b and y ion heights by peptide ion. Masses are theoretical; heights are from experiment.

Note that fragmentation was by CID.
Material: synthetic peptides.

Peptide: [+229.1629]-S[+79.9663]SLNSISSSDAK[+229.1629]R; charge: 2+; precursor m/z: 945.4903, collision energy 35
1. (397.1686,6) = b1
2. (490.2721,2) = y7^2
3. (532.3768,10) = y2
4. (546.8141,4) = y8^2
5. (590.3302,2) = y9^2
6. (597.2847,5) = b3
7. (603.4139,100) = y3
8. (647.3516,4) = y10^2
9. (703.8937,7) = y11^2
10. (711.3276,9) = b4
11. (718.4409,8) = y4
12. (747.4097,25) = y12^2
13. (798.3596,10) = b5
14. (805.4730,10) = y5
15. (858.4345,14) = b12^2
16. (892.5049,18) = y6
17. (911.4437,7) = b6
18. (979.5370,23) = y7
19. (998.4757,2) = b7
20. (1092.6211,7) = y8
21. (1172.5398,4) = b9
22. (1179.6531,11) = y9
23. (1287.5667,44) = b10
24. (1293.6960,8) = y10
25. (1358.6039,2) = b11
26. (1406.7800,4) = y11
27. (1493.8121,12) = y12
28. (1715.8617,7) = b12

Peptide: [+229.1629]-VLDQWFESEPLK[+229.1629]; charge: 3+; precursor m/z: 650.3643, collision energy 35
1. (245.1835,1) = y2^2
2. (293.7099,25) = y3^2
3. (329.2386,2) = b1
4. (358.2312,1) = y4^2
5. (376.2757,24) = y1
6. (442.3227,3) = b2
7. (466.2685,2) = y6^2
8. (489.3598,10) = y2
9. (539.8027,3) = y7^2
10. (557.3496,4) = b3
11. (586.4125,96) = y3
12. (632.8424,100) = y8^2
13. (685.4082,10) = b4
14. (696.8717,6) = y9^2
15. (715.4551,5) = y4
16. (754.3851,4) = y10^2
17. (802.4872,5) = y5
18. (810.9272,2) = y11^2
19. (871.4875,22) = b5
20. (931.5298,2) = y6
21. (1018.5559,5) = b6
22. (1147.5985,6) = b7
23. (1363.6731,5) = b9

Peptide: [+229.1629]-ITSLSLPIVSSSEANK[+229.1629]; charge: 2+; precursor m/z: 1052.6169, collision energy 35
1. (343.2543,4) = b1
2. (376.2757,3) = y1
3. (444.3019,5) = b2
4. (490.3187,4) = y2
5. (531.3340,11) = b3
6. (561.3558,8) = y3
7. (644.4180,16) = b4
8. (687.3955,1) = y11^2
9. (690.3984,3) = y4
10. (730.9116,2) = y12^2
11. (731.4501,39) = b5
12. (777.4304,5) = y5
13. (844.5341,31) = b6
14. (864.4624,9) = y6
15. (941.5869,3) = b7
16. (951.4944,23) = y7
17. (1054.6710,5) = b8
18. (1153.7394,9) = b9
19. (1163.6470,3) = y9
20. (1240.7714,3) = b10
21. (1260.6997,100) = y10
22. (1373.7838,13) = y11
23. (1460.8158,20) = y12
24. (1543.8781,3) = b13
25. (1573.8999,4) = y13
26. (1614.9152,2) = b14
27. (1660.9319,4) = y14
28. (1728.9581,2) = b15
29. (1761.9796,8) = y15

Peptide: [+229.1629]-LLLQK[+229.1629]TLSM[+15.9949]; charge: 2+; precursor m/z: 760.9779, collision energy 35
1. (253.0853,2) = y2
2. (343.2543,15) = b1
3. (456.3383,19) = b2
4. (527.8730,21) = b5^2
5. (569.4224,20) = b3
6. (578.3969,40) = b6^2
7. (634.9390,100) = b7^2
8. (678.4550,75) = b8^2
9. (697.4810,14) = b4
10. (824.4749,8) = y5
11. (952.5335,12) = y6
12. (1054.7389,5) = b5
13. (1065.6176,13) = y7
14. (1155.7865,2) = b6
15. (1178.7017,13) = y8
16. (1268.8706,3) = b7
17. (1355.9026,1) = b8

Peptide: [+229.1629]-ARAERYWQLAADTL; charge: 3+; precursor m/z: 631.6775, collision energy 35
1. (233.1496,4) = y2
2. (581.8196,22) = b7^2
3. (645.8489,11) = b8^2
4. (702.3909,11) = b9^2
5. (737.9095,30) = b10^2
6. (773.4280,30) = b11^2
7. (830.9415,100) = b12^2
8. (881.4653,41) = b13^2

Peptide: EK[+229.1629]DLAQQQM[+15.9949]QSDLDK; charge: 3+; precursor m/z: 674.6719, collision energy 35
1. (262.1397,11) = y2
2. (358.2130,3) = b4^2
3. (375.2238,18) = y3
4. (426.6920,5) = y7^2
5. (457.7609,5) = b6^2
6. (487.3078,5) = b2
7. (490.2508,13) = y4
8. (521.7902,13) = b7^2
9. (554.7506,5) = y9^2
10. (577.2828,32) = y5
11. (585.8195,13) = b8^2
12. (602.3347,21) = b3
13. (618.7799,16) = y10^2
14. (654.2985,100) = y11^2
15. (659.3372,18) = b9^2
16. (705.3414,11) = y6
17. (710.8405,5) = y12^2
18. (715.4188,16) = b4
19. (723.3665,8) = b10^2
20. (766.8824,5) = b11^2
21. (768.3539,5) = y13^2
22. (786.4559,32) = b5
23. (824.3959,55) = b12^2
24. (852.3768,24) = y7
25. (880.9379,8) = b13^2
26. (914.5145,16) = b6
27. (938.4514,47) = b14^2
28. (980.4354,16) = y8
29. (1042.5730,5) = b7
30. (1108.4939,11) = y9

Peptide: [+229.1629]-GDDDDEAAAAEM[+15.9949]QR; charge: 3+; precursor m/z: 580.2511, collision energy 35
1. (175.1190,11) = y1
2. (303.1775,26) = y2
3. (325.6500,11) = y5^2
4. (361.1685,19) = y6^2
5. (396.6871,26) = y7^2
6. (432.2056,15) = y8^2
7. (450.2129,37) = y3
8. (554.2404,11) = y10^2
9. (632.2725,11) = b4
10. (650.2927,100) = y5
11. (721.3298,70) = y6
12. (726.7808,7) = y13^2
13. (747.2994,11) = b5
14. (792.3669,26) = y7
15. (876.3420,22) = b6
16. (947.3792,30) = b7
17. (1018.4163,19) = b8
18. (1089.4534,11) = b9

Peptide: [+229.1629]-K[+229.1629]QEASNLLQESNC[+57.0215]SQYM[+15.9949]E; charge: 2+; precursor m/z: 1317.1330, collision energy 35
1. (587.4281,12) = b1
2. (715.4867,8) = b2
3. (735.9377,8) = b9^2
4. (800.4590,12) = b10^2
5. (833.2804,8) = y6
6. (843.9750,8) = b11^2
7. (844.5293,28) = b3
8. (900.9965,16) = b12^2
9. (915.5664,24) = b4
10. (947.3234,8) = y7
11. (981.0118,20) = b13^2
12. (1002.5984,16) = b5
13. (1024.5278,20) = b14^2
14. (1034.3553,12) = y8
15. (1088.5570,84) = b15^2
16. (1116.6414,32) = b6
17. (1163.3979,8) = y9
18. (1170.0887,100) = b16^2
19. (1229.7255,56) = b7
20. (1243.6064,52) = b17^2
21. (1291.4565,8) = y10
22. (1342.8094,64) = b8
23. (1404.5406,8) = y11
24. (1470.8680,56) = b9
25. (1599.9106,56) = b10
26. (1686.9426,16) = b11
27. (1800.9856,16) = b12
28. (1961.0162,4) = b13

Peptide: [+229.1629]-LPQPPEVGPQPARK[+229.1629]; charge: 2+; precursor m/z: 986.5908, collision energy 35
1. (343.2543,18) = b1
2. (376.2757,4) = y1
3. (440.3070,2) = b2
4. (532.3768,1) = y2
5. (541.3376,4) = y8^2
6. (568.3656,17) = b3
7. (605.8589,2) = y9^2
8. (654.3853,4) = y10^2
9. (700.4667,7) = y4
10. (702.9117,85) = y11^2
11. (766.9410,1) = y12^2
12. (798.9566,3) = b13^2
13. (815.4673,100) = y13^2
14. (828.5253,1) = y5
15. (891.5137,8) = b6
16. (925.5781,5) = y6
17. (990.5822,3) = b7
18. (1047.6036,3) = b8
19. (1081.6680,13) = y8
20. (1210.7106,2) = y9
21. (1272.7150,5) = b10
22. (1307.7633,8) = y10
23. (1404.8160,41) = y11
24. (1532.8746,1) = y12
25. (1596.9059,2) = b13
26. (1629.9274,56) = y13

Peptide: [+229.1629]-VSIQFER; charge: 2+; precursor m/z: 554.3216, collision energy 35
1. (175.1190,34) = y1
2. (304.1616,4) = y2
3. (329.2386,32) = b1
4. (416.2707,21) = b2
5. (451.2299,5) = y3
6. (529.3547,20) = b3
7. (579.2885,9) = y4
8. (657.4133,74) = b4
9. (692.3726,9) = y5
10. (779.4046,66) = y6
11. (804.4817,33) = b5
12. (933.5243,100) = b6

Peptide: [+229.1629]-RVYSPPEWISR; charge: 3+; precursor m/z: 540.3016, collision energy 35
1. (175.1190,12) = y1
2. (193.6393,6) = b1^2
3. (243.1735,5) = b2^2
4. (262.1510,4) = y2
5. (281.1608,2) = y4^2
6. (324.7052,8) = b3^2
7. (345.6821,9) = y5^2
8. (368.2212,27) = b4^2
9. (375.2350,6) = y3
10. (386.2713,5) = b1
11. (394.2085,12) = y6^2
12. (416.7476,8) = b5^2
13. (442.7349,53) = y7^2
14. (465.2740,12) = b6^2
15. (485.3397,4) = b2
16. (486.2509,4) = y8^2
17. (529.7952,100) = b7^2
18. (561.3143,37) = y4
19. (617.3168,2) = y10^2
20. (622.8349,40) = b8^2
21. (648.4031,4) = b3
22. (679.3770,20) = b9^2
23. (690.3569,11) = y5
24. (722.8929,29) = b10^2
25. (735.4351,6) = b4
26. (787.4097,43) = y6
27. (884.4625,27) = y7
28. (971.4945,4) = y8
29. (1058.5833,5) = b7
30. (1134.5579,1) = y9
31. (1233.6262,1) = y10
32. (1244.6625,2) = b8